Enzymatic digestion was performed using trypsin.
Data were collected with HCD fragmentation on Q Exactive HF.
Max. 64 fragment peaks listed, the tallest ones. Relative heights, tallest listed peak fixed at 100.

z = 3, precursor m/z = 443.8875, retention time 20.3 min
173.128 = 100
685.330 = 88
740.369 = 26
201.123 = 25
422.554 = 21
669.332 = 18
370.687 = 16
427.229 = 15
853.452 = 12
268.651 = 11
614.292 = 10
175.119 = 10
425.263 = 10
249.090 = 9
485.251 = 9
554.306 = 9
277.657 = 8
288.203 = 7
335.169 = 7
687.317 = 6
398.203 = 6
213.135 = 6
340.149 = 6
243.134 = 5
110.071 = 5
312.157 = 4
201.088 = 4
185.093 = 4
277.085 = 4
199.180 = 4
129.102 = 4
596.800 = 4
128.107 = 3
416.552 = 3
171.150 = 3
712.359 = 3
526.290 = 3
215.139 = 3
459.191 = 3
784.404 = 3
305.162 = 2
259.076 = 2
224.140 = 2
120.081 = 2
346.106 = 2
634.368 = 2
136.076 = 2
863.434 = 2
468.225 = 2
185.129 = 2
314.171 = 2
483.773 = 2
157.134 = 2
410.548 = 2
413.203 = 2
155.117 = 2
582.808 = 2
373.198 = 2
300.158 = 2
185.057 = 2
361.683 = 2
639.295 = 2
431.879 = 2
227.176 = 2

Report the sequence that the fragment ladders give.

The precursor is at m/z 443.8875, its charge is 3+, and its neutral mass is 1328.641 Da.

y series, C-terminal end first, starting from the mass of water plus a proton (19.018):
y1 175.119: +156.101 = R
y2 288.203: +113.084 = L/I
y3 425.263: +137.060 = H
y4 554.306: +129.043 = E
y5 669.332: +115.026 = D
y6 740.369: +71.037 = A
y7 853.452: +113.083 = L/I
Last y ion to MH+: 476.20 = a stretch that the mass alone does not identify

These singly charged ions give only part of the sequence: (476.20 Da)LADEHLR. Each L may be isoleucine.

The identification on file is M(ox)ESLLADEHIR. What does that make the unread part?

The gap of 476.20 is M(ox)ESL, calculated 476.194.
Peptide mass: 1328.639 Da (calculated).

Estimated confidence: 0.99
Marked peaks:
* 110.071 = Imm-H
* 175.119 = y1
* 213.135 = y3²⁺
* 249.090 = a2
* 259.076 = b2-H2O
* 268.651 = y4-H2O²⁺
* 277.085 = b2
* 277.657 = y4²⁺
* 288.203 = y2
* 300.158 = internal LAD
* 335.169 = y5²⁺
* 346.106 = b3-H2O
* 361.683 = y6-H2O²⁺
* 370.687 = y6²⁺
* 413.203 = b4-CH4SO
* 422.554 = prec-CH4SO³⁺
* 425.263 = y3
* 427.229 = y7²⁺
* 459.191 = b4-H2O
* 483.773 = y8²⁺
* 526.290 = b5-CH4SO
* 554.306 = y4
* 582.808 = y10-H2O²⁺
* 669.332 = y5
* 740.369 = y6
* 853.452 = y7